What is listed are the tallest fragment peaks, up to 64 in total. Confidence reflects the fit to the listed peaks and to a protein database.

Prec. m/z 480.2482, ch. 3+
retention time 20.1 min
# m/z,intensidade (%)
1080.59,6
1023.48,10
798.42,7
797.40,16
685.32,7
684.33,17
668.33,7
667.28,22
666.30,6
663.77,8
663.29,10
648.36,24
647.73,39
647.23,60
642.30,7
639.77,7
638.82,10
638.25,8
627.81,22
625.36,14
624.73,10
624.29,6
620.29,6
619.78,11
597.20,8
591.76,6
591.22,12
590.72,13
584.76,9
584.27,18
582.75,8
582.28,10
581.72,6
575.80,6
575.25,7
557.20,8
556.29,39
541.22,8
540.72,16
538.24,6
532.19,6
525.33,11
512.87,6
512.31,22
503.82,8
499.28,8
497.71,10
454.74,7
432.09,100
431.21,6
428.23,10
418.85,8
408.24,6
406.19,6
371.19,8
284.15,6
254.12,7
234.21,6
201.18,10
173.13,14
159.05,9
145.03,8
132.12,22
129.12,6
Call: ISASGPELQGAGHSK
ID confidence: 99%
Modifications: none
Elemental formula: C60H99N19O22
Share of listed intensity explained: 47%
Taxon: Homo sapiens
Observed mass: 1437.723 Da
Stretches of unproven order: P6-E7
Matched peaks: [(129.12, "y1-H2O"), (173.13, "a2"), (201.18, "b2"), (234.21, "y2"), (254.12, "b3-H2O"), (371.19, "y3"), (428.23, "y4"), (454.74, "y9-H2O^2+"), (499.28, "y5"), (512.31, "y10^2+"), (538.24, "y6-H2O"), (540.72, "y11^2+"), (556.29, "y6"), (557.20, "y6 isotope"), (575.25, "y12-H2O^2+"), (584.27, "y12^2+"), (619.78, "y13^2+"), (624.29, "b7-H2O"), (638.25, "b14-NH3^2+ or b14-H2O^2+"), (642.30, "b7"), (647.23, "b14^2+"), (663.29, "y14^2+"), (666.30, "y7-H2O"), (667.28, "y7-NH3"), (668.33, "y7-NH3 isotope"), (684.33, "y7"), (685.32, "y7 isotope"), (797.40, "y8"), (798.42, "y8 isotope"), (1023.48, "y10"), (1080.59, "y11")]

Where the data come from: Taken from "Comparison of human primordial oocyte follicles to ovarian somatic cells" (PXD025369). The sample under study is from Homo sapiens. Conditions of this sample: clinical group: ovarian surgery patients. The digesting enzyme was trypsin. Spectra were recorded on Orbitrap Eclipse using HCD fragmentation. Expect fragment mass errors of up to 0.5 m/z.